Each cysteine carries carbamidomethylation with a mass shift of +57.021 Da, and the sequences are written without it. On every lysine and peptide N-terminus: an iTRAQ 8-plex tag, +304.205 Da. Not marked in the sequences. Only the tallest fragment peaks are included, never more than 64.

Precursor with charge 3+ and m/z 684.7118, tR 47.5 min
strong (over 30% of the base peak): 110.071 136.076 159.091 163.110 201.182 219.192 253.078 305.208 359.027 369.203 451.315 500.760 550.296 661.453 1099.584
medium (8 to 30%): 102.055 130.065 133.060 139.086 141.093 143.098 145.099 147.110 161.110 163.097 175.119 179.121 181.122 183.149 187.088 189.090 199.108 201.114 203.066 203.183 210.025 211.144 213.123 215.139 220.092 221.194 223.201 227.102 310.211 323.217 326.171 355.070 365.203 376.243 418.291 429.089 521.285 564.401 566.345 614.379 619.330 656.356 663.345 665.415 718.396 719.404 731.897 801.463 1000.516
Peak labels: 133.060 [y1], 220.092 [y2], 1000.516 [b6], 500.760 [b6(2+)], 1099.584 [b7], 550.296 [b7(2+)], 663.345 [b9(2+)], 203.066 [y2-NH3], 102.055 [E immonium], 110.071 [H immonium]
Top candidate: GHMIQEVPEVPLVVSN
Estimated probability: 0.50
Alternative assignments: none in contention
Precursor neutral mass: 2051.114 Da

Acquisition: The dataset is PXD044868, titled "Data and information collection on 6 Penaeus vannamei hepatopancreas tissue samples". Source organism: Penaeus vannamei. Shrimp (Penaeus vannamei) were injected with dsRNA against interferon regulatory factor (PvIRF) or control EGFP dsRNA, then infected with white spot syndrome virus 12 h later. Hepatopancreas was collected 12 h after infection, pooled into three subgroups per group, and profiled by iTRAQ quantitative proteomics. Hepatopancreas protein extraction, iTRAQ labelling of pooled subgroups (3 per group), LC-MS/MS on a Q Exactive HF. Protein digestion was performed with trypsin. Source instrument: Q Exactive HF.